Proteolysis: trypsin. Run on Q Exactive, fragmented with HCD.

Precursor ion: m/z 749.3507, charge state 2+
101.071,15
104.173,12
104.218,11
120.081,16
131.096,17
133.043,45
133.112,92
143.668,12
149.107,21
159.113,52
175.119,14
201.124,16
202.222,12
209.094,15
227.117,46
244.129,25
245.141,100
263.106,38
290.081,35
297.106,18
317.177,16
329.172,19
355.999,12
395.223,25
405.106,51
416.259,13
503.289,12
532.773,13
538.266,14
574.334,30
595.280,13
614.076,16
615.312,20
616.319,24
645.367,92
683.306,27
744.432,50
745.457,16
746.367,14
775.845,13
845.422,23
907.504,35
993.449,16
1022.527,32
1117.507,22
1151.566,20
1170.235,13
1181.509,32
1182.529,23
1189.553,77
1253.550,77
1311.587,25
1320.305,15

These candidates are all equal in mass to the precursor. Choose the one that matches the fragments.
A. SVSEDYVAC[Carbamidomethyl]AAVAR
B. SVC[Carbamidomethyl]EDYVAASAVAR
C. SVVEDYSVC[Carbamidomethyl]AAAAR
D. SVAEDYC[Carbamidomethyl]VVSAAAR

B
Count the b and y ions that match: 3 for A, 10 for B, 3 for C and 4 for D.

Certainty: 99%
Peak identities: immonium C(cam) (133.043), a2 (159.113), y1 (175.119), int C[Carbamidomethyl]ED (405.106), y4 (416.259), y5 (503.289), y6 (574.334), y7 (645.367), y8 (744.432), y9 (907.504), y10 (1022.527), y11 (1151.566), y12 (1311.587)